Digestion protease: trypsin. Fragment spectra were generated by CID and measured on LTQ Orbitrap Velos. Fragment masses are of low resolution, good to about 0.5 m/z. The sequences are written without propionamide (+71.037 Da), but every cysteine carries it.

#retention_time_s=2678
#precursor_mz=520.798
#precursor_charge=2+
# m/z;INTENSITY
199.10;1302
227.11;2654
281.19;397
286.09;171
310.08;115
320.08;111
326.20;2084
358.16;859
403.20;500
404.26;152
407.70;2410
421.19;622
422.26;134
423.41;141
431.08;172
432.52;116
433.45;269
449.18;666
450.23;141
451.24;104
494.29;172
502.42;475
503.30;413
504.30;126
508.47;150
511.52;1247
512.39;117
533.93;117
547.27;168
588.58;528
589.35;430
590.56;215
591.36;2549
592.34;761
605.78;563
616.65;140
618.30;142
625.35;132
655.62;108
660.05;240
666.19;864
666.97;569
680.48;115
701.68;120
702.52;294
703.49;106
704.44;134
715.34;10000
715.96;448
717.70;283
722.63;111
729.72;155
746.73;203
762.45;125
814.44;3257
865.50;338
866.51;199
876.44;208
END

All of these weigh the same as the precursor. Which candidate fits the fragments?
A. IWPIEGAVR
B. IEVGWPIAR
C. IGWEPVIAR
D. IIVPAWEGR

Answer: D

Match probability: 0.99
What each peak is: a2 199.10, b2 227.11, b3 326.20, y6^2 358.16, y7^2 407.70, precursor-H2O^2 511.52, y6 715.34, y7 814.44